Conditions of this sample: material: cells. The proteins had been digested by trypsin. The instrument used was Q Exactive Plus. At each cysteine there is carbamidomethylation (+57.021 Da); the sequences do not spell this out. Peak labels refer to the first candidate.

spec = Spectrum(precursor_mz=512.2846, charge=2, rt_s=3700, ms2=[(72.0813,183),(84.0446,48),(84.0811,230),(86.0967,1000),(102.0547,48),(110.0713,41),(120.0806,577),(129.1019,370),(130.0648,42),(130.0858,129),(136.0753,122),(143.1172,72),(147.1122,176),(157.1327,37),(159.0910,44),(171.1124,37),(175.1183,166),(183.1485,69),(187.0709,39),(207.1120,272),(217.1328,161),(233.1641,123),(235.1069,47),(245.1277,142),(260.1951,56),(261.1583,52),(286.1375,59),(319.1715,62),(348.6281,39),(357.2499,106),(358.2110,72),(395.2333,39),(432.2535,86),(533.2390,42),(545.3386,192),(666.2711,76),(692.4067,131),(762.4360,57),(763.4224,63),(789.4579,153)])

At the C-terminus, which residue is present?
R, arginine.

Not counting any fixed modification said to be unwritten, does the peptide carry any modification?
No modifications to list.

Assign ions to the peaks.
175.1183 = y1 +R; 319.1715 = y3 +GS; 432.2535 = y4 +I; 545.3386 = y5 +L; 692.4067 = y6 +F; 789.4579 = y7 +P; 395.2333 = y7²⁺; 235.1069 = b2 +SF; 207.1120 = a2; 143.1172 = internal-IG-CO; 171.1124 = internal-IG; 217.1328 = internal-FP-CO; 233.1641 = internal-FL-CO; 245.1277 = internal-FP; 261.1583 = internal-FL; 358.2110 = internal-PFL; 86.0967 = imm(L/I); 120.0806 = imm(F)

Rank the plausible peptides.
SFPFLIGSR
Posterior probability: 0.99

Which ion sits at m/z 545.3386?
It is y5 at m/z 545.3386: the last 5 residues (LIGSR), charge 1+.

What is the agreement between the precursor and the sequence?
The error is -0.3 ppm, given a calculated m/z of 512.2847.